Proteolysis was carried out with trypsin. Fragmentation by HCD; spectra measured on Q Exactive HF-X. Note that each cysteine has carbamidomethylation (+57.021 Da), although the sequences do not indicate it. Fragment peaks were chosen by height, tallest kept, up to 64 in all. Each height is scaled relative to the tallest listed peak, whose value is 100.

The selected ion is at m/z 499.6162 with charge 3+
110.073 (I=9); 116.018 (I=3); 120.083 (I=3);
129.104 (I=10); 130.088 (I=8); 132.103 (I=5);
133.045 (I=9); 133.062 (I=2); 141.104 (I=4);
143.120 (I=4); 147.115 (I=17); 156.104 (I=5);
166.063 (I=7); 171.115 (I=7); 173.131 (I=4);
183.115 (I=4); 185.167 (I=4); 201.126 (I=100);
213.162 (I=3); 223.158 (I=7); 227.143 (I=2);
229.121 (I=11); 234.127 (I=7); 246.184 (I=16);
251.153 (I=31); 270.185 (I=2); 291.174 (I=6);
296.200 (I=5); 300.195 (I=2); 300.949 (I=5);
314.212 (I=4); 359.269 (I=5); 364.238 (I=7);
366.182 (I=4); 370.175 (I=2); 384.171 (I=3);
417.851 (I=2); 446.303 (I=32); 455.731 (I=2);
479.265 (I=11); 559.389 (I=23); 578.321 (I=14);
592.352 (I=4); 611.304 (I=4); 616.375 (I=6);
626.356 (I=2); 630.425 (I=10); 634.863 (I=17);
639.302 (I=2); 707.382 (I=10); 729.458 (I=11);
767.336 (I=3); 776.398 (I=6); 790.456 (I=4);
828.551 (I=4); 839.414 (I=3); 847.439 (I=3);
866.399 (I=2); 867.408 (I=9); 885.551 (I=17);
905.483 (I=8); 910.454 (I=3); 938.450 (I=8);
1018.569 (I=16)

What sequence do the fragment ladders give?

The 3+ precursor ion, m/z 499.6162, has neutral mass 1495.827 Da.

y series from the C-terminal end, starting value H2O + H+ (19.018):
y1 147.115: +128.097 = K
y2 246.184: +99.069 = V
y3 359.269: +113.085 = L/I
y4 446.303: +87.034 = S
y5 559.389: +113.086 = L/I
y6 630.425: +71.036 = A
y7 790.456: +160.031 = C(+57.02)
y8 905.483: +115.027 = D
y9 1018.569: +113.086 = L/I
MH+ minus the last y ion: 478.27 = an unassigned stretch

The b-ion series, read from the N-terminus, with a start of 1.007 (one proton):
b2 229.121: +228.114 = perhaps D + L/I, or E + V (order unknown)
b4 479.265: +250.144 = perhaps H + L/I (order unknown)
b5 592.352: +113.087 = L/I
b6 707.382: +115.030 = D
b7 867.408: +160.026 = C(+57.02)
b8 938.450: +71.042 = A

That gives <228.114><250.144>LDCALSLVK; these steps do not settle the rest. Mass does not tell L from I, so L stands for either.

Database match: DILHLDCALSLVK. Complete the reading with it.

DI accounts for the 228.114 gap (calc. 228.111).
LH accounts for the 250.144 gap (calc. 250.143).
The whole peptide comes to 1495.807 Da, against 1495.827 measured.

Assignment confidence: 99%
Fragment matches:
imm H: 110.073
y1-H2O: 129.104
y1-NH3: 130.088
imm C(cam): 133.045
y1: 147.115
int LV-CO: 185.167
a2: 201.126
int LV: 213.162
int LH-CO: 223.158
b2: 229.121
y2: 246.184
int LH: 251.153
int SLV: 300.195
a3: 314.212
y3: 359.269
int ILH: 364.238
int HLD: 366.182
y4: 446.303
b4: 479.265
y5: 559.389
y10++: 578.321
b5: 592.352
y11-NH3++: 626.356
y6: 630.425
y11++: 634.863
b6: 707.382
y7: 790.456
a7: 839.414
b7: 867.408
y8: 905.483
a8: 910.454
b8: 938.450
y9: 1018.569